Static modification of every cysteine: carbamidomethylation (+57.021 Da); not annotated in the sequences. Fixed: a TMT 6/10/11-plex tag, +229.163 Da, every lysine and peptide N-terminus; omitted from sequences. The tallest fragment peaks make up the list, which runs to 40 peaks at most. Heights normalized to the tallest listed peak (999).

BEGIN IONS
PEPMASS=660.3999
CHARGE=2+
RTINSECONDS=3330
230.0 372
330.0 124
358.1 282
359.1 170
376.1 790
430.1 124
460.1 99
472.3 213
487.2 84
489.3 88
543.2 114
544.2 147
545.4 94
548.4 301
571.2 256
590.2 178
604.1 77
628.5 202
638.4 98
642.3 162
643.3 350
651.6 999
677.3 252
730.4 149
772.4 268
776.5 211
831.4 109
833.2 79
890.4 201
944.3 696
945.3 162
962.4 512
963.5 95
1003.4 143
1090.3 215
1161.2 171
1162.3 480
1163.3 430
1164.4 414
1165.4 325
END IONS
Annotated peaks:
- y1, 376.1
- y2, 489.3
- y3, 590.2
- y5, 833.2
- y6, 890.4
- y7, 1003.4
- b2, 430.1
- b3, 487.2
- b5, 730.4
- b6, 831.4
- b7, 944.3
- y1-H2O, 358.1
- y2-NH3, 472.3
- precursor-H2O²⁺, 651.6
- b7 isotope, 945.3
Ranked matches:
1. SLGNETLK | 99%
Mods: only the fixed ones; Error: -0.7 ppm; Bonds covered: 6 of 7; Protein match: Xaa-Pro dipeptidase (Pepd, Q11136); Order not shown by the fragments: N4-E5

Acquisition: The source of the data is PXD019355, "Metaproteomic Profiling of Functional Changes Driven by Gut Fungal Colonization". Origin (species): Mus musculus. Conditions of this sample: material: jejunal tissue. Proteins were subjected to digestion with trypsin. Fragmentation was carried out by CID, with Orbitrap Fusion Lumos as the instrument. The fragment scans are low resolution (about ±0.5 m/z).